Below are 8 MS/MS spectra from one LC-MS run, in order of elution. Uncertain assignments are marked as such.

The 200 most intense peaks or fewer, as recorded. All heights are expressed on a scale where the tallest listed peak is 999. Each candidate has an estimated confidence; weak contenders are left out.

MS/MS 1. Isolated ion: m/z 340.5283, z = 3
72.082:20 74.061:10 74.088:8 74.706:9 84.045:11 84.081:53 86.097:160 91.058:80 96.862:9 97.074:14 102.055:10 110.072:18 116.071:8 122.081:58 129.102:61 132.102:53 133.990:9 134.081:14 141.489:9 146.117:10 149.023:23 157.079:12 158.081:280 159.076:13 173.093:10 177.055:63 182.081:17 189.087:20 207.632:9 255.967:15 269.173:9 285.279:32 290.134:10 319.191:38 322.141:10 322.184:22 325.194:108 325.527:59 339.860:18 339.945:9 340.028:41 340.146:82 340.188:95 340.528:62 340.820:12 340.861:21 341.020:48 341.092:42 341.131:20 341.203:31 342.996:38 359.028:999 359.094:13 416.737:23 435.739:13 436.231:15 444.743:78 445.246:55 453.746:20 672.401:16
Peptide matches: no peptide assigned
Precursor neutral mass: 1018.563 Da

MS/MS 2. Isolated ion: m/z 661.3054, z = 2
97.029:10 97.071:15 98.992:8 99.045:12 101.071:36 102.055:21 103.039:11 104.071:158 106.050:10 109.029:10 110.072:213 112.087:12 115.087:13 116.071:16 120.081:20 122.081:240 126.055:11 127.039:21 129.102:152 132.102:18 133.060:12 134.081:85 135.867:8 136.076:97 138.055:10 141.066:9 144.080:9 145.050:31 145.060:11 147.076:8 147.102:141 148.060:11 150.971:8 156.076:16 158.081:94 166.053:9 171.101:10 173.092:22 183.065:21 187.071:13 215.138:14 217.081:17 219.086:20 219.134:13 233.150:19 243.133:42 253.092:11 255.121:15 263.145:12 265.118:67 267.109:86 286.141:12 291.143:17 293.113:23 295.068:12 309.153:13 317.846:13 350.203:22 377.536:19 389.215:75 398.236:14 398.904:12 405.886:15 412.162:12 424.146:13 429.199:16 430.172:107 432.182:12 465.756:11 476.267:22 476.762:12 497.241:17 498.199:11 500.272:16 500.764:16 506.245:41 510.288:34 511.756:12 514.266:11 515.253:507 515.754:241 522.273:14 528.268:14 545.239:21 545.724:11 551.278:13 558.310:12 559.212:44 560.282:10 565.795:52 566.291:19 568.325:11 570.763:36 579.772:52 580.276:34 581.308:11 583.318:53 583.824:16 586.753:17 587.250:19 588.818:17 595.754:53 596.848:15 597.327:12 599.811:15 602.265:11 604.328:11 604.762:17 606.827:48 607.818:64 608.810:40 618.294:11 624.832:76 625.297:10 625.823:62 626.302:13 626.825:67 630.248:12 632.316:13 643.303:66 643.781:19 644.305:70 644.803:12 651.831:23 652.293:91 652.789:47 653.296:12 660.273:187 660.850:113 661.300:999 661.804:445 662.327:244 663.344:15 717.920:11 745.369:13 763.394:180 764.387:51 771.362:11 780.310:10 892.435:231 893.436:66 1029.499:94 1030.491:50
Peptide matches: {"YEHETGRESTL": "95%"}
Monoisotopic mass: 1320.5946 Da
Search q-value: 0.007
Species: Homo sapiens
Precursor neutral mass: 1320.596 Da
Fragment annotation:
102.055,E immonium
110.072,H immonium
112.087,R-NH3 immonium
132.102,y1
136.076,Y immonium
215.138,y2-H2O
217.081,internal ES
233.150,y2
265.118,a2
267.109,internal EH
293.113,b2
412.162,b3-H2O
430.172,b3
506.245,y9-H2O++
515.253,y9++
515.754,y9++ iso1
545.239,b9++
559.212,b4
570.763,y10-H2O++
579.772,y10++
580.276,y10++ iso1
586.753,b10-H2O++
587.250,b10-NH3++
595.754,b10++
652.293,prec-H2O++
652.789,prec-H2O++ iso1
653.296,prec-H2O++ iso2
661.300,prec++
661.804,prec++ iso1
763.394,y7
892.435,y8
893.436,y8 iso1
1029.499,y9

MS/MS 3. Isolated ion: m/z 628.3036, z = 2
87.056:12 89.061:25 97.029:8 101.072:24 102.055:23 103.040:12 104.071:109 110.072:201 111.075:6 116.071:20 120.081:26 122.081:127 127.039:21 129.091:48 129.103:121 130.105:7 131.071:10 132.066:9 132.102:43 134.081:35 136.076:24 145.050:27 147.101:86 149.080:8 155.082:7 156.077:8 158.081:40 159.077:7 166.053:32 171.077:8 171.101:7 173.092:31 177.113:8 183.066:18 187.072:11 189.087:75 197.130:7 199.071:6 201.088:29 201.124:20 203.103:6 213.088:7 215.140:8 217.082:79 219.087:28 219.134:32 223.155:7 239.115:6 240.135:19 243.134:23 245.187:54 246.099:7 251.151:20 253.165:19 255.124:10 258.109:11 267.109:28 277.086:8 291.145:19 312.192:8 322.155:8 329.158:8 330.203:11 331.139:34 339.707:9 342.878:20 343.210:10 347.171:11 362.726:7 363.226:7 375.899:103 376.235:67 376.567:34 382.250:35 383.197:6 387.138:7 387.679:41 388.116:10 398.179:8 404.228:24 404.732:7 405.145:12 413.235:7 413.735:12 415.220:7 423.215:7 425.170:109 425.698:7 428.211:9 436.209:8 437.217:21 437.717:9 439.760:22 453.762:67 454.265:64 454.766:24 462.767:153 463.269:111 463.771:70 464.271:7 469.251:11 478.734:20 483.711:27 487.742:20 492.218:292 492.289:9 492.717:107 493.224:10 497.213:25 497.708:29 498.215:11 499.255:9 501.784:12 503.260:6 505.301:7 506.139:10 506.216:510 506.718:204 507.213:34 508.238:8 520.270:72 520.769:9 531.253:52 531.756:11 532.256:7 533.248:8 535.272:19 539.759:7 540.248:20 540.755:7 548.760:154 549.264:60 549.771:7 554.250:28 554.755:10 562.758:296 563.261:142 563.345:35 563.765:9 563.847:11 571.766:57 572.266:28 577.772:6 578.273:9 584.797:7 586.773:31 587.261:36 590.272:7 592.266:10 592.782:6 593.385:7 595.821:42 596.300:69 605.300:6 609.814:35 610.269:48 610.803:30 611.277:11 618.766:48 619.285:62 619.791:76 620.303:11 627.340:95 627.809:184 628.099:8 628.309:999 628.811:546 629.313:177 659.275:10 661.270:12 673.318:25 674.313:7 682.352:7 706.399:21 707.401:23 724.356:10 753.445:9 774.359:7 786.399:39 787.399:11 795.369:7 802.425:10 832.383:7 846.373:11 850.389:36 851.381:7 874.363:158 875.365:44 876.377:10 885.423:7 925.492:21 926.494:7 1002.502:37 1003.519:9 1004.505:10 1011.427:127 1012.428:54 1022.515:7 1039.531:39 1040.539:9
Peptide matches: {"SENGDRSQHLL": "90%"}
Monoisotopic mass: 1254.5953 Da
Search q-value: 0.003
Species: Homo sapiens
Precursor neutral mass: 1254.593 Da
Fragment annotation:
87.056,N immonium
101.072,Q immonium
102.055,E immonium
110.072,H immonium
111.075,H immonium iso1
132.102,y1
189.087,a2
199.071,b2-H2O
217.082,b2
245.187,y2
329.158,internal GDR
382.250,y3
497.213,b9-H2O++
497.708,b9-NH3++
498.215,b9-NH3++ iso1
506.216,b9++
506.718,b9++ iso1
520.270,y9++
520.769,y9++ iso1
554.250,b10-NH3++
554.755,b10-NH3++ iso1
562.758,b10++
563.261,b10++ iso1
563.765,b10++ iso2
584.797,y10++
619.791,prec-NH3++
628.309,prec++
628.811,prec++ iso1
629.313,prec++ iso2
659.275,b6
753.445,y6
846.373,a8
874.363,b8
875.365,b8 iso1
925.492,y8
926.494,y8 iso1
1011.427,b9
1012.428,b9 iso1
1022.515,y9-NH3
1039.531,y9
1040.539,y9 iso1

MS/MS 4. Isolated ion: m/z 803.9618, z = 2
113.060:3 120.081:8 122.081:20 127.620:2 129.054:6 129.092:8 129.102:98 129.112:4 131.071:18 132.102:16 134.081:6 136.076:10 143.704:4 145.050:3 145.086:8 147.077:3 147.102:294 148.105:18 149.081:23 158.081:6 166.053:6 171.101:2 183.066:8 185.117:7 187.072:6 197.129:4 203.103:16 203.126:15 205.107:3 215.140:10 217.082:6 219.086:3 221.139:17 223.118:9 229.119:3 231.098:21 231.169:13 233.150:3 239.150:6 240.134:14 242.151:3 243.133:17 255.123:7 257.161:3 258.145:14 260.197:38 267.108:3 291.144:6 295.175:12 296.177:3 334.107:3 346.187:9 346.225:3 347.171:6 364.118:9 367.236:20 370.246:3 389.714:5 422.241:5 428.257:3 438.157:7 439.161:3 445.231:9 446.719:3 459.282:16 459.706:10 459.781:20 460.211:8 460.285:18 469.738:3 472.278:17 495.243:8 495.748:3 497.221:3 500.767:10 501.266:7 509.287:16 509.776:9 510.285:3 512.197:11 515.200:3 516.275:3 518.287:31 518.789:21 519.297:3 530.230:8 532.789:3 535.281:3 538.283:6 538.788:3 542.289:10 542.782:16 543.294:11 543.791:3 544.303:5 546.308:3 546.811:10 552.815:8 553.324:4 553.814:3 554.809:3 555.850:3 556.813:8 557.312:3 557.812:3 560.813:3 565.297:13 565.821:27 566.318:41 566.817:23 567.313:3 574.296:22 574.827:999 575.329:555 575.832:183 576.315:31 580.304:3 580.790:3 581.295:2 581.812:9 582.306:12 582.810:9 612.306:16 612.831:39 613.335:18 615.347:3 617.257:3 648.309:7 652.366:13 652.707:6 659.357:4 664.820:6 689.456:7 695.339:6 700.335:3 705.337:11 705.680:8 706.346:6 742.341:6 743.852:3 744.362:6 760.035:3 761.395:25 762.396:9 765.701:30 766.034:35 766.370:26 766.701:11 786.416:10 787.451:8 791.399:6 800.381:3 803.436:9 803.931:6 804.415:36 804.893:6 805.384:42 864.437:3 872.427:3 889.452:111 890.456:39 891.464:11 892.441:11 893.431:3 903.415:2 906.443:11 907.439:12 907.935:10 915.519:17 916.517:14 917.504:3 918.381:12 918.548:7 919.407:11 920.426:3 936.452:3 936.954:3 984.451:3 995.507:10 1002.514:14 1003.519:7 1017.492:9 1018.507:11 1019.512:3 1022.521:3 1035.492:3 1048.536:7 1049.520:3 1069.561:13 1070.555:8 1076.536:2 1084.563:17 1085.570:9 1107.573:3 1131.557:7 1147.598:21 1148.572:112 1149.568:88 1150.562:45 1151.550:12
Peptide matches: no reliable match
Precursor neutral mass: 1605.909 Da

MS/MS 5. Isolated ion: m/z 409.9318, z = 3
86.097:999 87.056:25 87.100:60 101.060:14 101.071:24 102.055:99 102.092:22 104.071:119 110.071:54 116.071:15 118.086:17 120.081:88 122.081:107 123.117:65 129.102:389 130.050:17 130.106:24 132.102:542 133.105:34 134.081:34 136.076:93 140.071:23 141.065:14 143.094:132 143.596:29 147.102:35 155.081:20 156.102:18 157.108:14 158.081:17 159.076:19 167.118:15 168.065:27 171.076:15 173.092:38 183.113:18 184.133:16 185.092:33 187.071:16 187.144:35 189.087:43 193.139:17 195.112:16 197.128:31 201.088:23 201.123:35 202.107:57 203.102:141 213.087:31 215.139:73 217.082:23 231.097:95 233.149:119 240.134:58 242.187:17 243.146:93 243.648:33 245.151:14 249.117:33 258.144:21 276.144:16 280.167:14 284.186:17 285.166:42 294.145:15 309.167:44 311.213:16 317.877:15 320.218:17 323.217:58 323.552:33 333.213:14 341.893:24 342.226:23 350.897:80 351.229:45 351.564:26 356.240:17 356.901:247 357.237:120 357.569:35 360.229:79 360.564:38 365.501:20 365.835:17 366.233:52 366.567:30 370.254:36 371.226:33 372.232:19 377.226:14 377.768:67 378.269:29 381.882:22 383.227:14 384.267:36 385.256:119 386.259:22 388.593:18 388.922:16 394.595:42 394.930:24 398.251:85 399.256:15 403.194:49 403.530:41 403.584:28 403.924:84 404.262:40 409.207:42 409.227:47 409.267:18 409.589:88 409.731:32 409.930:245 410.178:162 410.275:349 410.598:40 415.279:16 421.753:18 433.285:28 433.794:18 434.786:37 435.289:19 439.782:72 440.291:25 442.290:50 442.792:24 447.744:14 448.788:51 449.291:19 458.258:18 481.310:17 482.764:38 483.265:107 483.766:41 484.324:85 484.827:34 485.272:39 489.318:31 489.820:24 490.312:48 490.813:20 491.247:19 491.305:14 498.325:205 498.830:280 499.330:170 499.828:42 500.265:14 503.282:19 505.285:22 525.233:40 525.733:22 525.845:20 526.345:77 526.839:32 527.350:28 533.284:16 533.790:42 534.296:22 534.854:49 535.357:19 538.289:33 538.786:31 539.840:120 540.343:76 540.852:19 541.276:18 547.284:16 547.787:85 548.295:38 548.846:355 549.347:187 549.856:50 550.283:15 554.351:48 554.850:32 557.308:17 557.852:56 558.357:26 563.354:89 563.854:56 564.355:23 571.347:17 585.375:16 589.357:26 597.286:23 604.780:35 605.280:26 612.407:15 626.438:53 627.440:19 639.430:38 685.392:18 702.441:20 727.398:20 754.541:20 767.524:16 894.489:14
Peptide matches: {"RQLKIKEVTL": "98%"}
Monoisotopic mass: 1226.7711 Da
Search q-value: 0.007
Species: Homo sapiens
Precursor neutral mass: 1226.774 Da
Fragment annotation:
86.097,L/I immonium
87.100,L/I immonium iso1
101.071,Q immonium
102.055,E immonium
132.102,y1
133.105,y1 iso1
134.081,b2-H2O++
215.139,y2-H2O
233.149,y2
285.166,b2
311.213,b5-H2O++
320.218,b5++
370.254,a3
371.226,internal IKE
384.267,b6++
398.251,b3
399.256,b3 iso1
403.924,prec-H2O+++
404.262,prec-H2O+++ iso1
409.930,prec+++
439.782,b7-H2O++
448.788,b7++
449.291,b7++ iso1
458.258,internal KEVT
489.318,b8-H2O++
489.820,b8-H2O++ iso1
498.325,b8++
526.345,b4
527.350,b4 iso1
539.840,b9-H2O++
540.343,b9-H2O++ iso1
548.846,b9++
549.347,b9++ iso1
571.347,y5-H2O
589.357,y5
639.430,b5
702.441,y6
767.524,b6

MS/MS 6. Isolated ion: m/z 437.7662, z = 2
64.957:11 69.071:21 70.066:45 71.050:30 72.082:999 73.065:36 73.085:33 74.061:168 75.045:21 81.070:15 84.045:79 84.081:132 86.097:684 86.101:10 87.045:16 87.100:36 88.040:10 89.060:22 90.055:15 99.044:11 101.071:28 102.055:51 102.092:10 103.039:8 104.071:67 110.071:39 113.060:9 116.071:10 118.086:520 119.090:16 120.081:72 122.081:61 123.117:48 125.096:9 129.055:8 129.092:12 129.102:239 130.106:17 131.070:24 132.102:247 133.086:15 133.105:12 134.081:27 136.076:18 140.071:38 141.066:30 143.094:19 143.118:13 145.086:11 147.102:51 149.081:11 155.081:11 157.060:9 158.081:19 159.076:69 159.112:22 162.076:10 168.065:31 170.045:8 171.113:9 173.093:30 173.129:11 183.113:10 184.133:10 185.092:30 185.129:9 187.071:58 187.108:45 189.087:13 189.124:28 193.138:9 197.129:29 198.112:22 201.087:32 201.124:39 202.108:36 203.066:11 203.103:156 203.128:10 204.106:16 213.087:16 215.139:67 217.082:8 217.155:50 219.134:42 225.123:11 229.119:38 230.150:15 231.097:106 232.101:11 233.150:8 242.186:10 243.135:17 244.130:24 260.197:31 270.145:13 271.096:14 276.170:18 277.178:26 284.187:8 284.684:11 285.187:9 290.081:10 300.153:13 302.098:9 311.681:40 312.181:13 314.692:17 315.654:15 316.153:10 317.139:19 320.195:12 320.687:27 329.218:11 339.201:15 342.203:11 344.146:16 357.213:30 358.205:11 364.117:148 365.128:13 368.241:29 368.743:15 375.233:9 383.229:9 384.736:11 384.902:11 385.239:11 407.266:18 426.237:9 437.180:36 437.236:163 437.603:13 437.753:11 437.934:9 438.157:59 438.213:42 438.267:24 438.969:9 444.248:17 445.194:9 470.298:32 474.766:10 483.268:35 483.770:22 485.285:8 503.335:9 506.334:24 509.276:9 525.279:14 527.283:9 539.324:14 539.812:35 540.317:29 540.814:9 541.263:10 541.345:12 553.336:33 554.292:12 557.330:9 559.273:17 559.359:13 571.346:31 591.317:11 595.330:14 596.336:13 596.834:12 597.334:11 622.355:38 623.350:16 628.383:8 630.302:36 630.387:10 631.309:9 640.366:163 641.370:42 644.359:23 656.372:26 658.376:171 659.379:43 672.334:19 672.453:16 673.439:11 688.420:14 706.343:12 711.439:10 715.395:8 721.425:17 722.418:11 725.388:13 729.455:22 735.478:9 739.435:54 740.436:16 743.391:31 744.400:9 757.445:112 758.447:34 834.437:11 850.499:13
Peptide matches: {"KDILTSVV": "90%"}
Monoisotopic mass: 873.5171 Da
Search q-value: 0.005
Species: Homo sapiens
Precursor neutral mass: 873.518 Da
Fragment annotation:
72.082,V immonium
73.085,V immonium iso1
74.061,T immonium
84.081,K-NH3 immonium
86.097,L/I immonium
87.100,L/I immonium iso1
88.040,D immonium
118.086,y1
119.090,y1 iso1
159.112,internal SV-CO
187.108,internal SV
189.087,internal TS
197.129,internal LT-H2O
201.124,internal DI-CO
215.139,internal LT
217.155,y2
229.119,internal DI
244.130,b2
320.687,b6-H2O++
329.218,a3
339.201,b3-H2O
342.203,internal DIL
357.213,b3
470.298,b4
553.336,b5-H2O
571.346,b5
630.387,a6
640.366,b6-H2O
641.370,b6-H2O iso1
658.376,b6
659.379,b6 iso1
729.455,a7
739.435,b7-H2O
740.436,b7-H2O iso1
757.445,b7
758.447,b7 iso1
Another precursor seems to contribute: TEIDDTKVFKI (3+, m/z 436.91): y1 132.102, b2 231.097, y2 260.197, y3 407.266, y4 506.334, y6 735.478, y7 850.499

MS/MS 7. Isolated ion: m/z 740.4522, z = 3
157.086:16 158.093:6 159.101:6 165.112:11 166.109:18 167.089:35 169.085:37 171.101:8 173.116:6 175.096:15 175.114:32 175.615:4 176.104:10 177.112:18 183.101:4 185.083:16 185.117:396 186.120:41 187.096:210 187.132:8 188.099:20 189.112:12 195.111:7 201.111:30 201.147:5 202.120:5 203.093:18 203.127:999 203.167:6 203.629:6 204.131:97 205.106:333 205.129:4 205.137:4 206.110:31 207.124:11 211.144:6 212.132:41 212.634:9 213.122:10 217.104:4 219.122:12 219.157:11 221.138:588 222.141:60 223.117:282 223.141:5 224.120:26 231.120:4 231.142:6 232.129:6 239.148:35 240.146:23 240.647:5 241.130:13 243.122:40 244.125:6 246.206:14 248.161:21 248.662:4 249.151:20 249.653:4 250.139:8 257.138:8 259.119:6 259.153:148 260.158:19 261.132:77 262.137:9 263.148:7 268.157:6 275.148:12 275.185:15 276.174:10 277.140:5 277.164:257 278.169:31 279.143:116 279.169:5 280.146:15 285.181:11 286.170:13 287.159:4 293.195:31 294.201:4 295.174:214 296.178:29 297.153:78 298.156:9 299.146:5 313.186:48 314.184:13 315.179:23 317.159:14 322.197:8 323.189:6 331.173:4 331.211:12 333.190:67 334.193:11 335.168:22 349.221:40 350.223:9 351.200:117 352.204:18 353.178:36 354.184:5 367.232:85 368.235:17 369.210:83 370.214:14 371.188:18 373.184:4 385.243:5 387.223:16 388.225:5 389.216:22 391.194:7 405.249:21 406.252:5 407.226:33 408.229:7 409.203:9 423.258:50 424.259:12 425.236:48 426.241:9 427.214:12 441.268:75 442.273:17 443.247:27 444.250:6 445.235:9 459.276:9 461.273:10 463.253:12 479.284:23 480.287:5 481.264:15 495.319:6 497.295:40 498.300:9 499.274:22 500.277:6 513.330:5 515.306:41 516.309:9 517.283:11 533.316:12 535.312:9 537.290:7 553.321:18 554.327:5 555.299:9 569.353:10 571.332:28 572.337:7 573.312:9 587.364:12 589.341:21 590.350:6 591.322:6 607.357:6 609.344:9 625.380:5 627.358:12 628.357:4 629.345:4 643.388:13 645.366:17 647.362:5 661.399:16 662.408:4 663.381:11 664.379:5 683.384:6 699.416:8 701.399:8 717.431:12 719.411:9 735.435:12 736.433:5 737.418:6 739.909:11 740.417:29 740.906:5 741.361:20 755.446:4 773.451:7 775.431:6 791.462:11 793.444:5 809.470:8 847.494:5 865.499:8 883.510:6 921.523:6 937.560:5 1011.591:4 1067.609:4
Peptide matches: unassigned
Precursor neutral mass: 2218.335 Da

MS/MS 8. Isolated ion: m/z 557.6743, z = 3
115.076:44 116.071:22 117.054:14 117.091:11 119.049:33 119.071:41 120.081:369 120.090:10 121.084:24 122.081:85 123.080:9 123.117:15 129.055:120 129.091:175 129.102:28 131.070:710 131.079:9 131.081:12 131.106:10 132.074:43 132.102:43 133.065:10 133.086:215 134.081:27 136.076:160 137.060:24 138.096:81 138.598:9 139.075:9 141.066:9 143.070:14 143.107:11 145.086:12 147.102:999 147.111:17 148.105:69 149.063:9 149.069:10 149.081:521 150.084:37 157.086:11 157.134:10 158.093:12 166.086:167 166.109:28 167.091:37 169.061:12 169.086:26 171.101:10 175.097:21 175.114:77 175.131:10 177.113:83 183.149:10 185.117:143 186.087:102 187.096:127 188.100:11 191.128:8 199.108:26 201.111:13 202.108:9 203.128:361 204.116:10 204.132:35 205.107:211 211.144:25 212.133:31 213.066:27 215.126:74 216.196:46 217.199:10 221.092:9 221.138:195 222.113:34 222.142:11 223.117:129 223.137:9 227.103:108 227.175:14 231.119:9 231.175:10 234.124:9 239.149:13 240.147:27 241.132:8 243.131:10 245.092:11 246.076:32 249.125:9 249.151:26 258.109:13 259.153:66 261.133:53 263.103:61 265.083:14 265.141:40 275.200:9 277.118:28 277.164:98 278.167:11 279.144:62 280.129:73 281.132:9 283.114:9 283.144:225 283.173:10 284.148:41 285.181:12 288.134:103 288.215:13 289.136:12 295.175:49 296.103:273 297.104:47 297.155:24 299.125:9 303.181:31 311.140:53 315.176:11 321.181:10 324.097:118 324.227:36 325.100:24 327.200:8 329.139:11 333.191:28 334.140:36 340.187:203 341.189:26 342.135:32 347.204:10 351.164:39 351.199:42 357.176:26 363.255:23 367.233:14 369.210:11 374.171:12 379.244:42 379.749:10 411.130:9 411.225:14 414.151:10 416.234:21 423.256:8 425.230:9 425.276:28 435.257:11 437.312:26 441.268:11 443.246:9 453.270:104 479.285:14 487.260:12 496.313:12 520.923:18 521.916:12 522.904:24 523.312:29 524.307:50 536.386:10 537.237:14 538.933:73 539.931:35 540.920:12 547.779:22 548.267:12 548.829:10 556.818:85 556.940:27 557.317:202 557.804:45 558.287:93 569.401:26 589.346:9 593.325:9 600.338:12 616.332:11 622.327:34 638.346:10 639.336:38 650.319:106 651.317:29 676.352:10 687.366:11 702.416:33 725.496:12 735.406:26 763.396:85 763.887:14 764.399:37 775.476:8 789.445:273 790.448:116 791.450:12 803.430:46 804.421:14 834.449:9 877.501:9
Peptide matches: no reliable match
Precursor neutral mass: 1670.001 Da

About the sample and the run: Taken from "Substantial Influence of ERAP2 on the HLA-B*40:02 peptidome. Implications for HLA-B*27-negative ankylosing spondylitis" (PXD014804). The biological source of the sample is Homo sapiens. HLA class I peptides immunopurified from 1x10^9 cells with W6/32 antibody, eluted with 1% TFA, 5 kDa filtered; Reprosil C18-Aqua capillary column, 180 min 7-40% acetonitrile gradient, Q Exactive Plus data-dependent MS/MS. Digestion enzyme: none used. MS2 fragmentation method: HCD.